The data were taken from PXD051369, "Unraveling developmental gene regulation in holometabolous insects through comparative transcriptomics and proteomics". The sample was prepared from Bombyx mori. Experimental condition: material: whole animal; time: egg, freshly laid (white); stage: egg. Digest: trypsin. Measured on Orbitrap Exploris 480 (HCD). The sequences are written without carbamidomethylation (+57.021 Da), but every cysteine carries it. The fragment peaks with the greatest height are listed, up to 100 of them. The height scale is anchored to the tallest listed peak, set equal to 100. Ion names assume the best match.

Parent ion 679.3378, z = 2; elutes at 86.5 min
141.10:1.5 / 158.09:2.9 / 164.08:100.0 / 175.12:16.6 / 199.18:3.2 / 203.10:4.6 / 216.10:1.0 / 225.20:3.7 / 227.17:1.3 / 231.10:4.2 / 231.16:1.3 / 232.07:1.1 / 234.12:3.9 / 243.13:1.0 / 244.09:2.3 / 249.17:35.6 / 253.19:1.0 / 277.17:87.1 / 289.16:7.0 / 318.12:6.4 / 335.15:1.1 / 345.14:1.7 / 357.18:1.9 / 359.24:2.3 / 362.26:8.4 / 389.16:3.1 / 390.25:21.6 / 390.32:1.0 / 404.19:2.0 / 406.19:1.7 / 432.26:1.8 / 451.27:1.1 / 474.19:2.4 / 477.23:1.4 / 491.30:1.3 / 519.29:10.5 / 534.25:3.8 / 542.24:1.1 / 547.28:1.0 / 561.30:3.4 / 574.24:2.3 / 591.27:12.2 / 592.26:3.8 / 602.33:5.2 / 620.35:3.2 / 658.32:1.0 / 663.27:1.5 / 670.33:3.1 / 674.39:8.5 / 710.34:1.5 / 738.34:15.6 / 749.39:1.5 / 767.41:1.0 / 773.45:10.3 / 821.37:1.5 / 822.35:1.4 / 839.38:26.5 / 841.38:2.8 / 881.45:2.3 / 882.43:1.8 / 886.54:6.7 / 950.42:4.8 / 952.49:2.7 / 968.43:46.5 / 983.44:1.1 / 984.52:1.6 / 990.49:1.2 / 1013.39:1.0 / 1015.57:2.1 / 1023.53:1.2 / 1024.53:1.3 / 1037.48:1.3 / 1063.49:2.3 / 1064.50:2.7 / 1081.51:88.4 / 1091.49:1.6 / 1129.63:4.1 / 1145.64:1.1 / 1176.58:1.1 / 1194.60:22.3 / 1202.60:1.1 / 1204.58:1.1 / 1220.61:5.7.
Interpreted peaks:
164.08  b1
1081.51  y10
277.17  b2
968.43  y9
249.17  a2
839.38  y8
1194.60  y11
390.25  b3
175.12  y1
738.34  y7
591.27  y6
519.29  b4
362.26  a3
318.12  y2-NH3
602.33  b5-H2O
950.42  y9-H2O
203.10  int. ET-CO
231.10  int. ET
534.25  y5
620.35  b5
199.18  int. LI-CO
389.16  y3-NH3
670.33  precursor-H2O²⁺
158.09  y1-NH3
1064.50  y10-H2O 13C
952.49  b9
881.45  b8
574.24  y6-NH3
1063.49  y10-H2O
406.19  y3
749.39  b6-H2O
821.37  y8-H2O
822.35  y8-NH3
477.23  y4
1024.53  b10 13C
227.17  int. LI
491.30  a4
1023.53  b10
1176.58  y11-H2O
335.15  y2
232.07  int. AC
767.41  b6
243.13  int. IE
Call: [+26.0157]-HLIETFGGAACR
Probability: 0.85
Modified residues: an acetaldehyde adduct on the N-terminus; Error: +0.1 ppm; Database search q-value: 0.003; Protein: Egg-specific protein (693022, Q17219); Protein's organism: Bombyx mori; Measured neutral mass: 1356.661 Da; Order taken from the database: none